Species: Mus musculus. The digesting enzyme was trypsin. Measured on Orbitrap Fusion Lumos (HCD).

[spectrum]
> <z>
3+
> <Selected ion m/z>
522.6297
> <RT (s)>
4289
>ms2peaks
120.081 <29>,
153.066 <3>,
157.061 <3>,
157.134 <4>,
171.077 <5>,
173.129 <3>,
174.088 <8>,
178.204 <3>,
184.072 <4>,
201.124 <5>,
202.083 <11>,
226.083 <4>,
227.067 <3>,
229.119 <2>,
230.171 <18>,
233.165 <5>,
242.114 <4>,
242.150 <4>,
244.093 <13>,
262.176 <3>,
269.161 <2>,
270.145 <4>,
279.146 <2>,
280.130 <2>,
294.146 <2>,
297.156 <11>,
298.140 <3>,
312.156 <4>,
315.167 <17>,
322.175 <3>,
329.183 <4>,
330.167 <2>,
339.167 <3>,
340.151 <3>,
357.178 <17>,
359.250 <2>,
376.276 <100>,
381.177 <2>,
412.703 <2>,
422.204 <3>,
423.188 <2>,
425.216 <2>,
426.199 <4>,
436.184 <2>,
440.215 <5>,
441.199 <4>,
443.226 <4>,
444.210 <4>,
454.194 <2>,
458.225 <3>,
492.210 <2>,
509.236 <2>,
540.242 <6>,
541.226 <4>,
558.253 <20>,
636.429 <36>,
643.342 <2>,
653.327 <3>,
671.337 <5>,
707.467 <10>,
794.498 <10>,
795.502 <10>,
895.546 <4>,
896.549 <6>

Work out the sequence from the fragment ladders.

For precursor m/z 522.6297 and charge 3+: neutral mass 1564.867 Da.

Stepping through the y ions from the C-terminus, beginning from water plus a proton (19.018):
y1 376.276: +357.258 = K(+229.16)
y3 636.429: +260.153 = a gap, perhaps F + L/I
y4 707.467: +71.038 = A
y5 794.498: +87.031 = S
y6 895.546: +101.048 = T
Whole peptide (MH+) minus the last y ion: 670.33 = residues left unassigned

b ions read from the N-terminal end; the starting point is a proton (1.007):
b2 202.083: +201.076 = a gap, perhaps N + S
b3 315.167: +113.084 = L/I
b4 443.226: +128.059 = Q
b5 558.253: +115.027 = D
b6 671.337: +113.084 = L/I

These singly charged ions give only part of the sequence: [201.076 Da]LQDLTSA[260.153 Da]K[+229.1629]. Mass does not tell L from I, so L stands for either.

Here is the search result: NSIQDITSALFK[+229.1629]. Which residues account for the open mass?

Gap 201.076 -> NS (201.075)
Gap 260.153 -> LF (260.152)
Peptide mass: 1564.866 Da (calculated).

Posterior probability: 99%
Assigned peaks: 376.276: y1, 262.176: y2++, 636.429: y3, 707.467: y4, 794.498: y5, 895.546: y6, 202.083: b2, 315.167: b3, 443.226: b4, 558.253: b5, 671.337: b6, 359.250: y1-NH3, 184.072: b2-H2O, 297.156: b3-H2O, 298.140: b3-NH3, 425.216: b4-H2O, 426.199: b4-NH3, 540.242: b5-H2O, 541.226: b5-NH3, 653.327: b6-H2O, 174.088: a2, 643.342: a6, 173.129: SI-CO internal, 201.124: SI internal, 229.119: DI internal, 242.150: IQ internal, 244.093: QD internal, 312.156: DIT-H2O internal, 329.183: SIQ internal, 330.167: DIT internal, 357.178: IQD internal, 444.210: SIQD internal, 458.225: QDIT internal, 120.081: imm F, 230.171: tag ion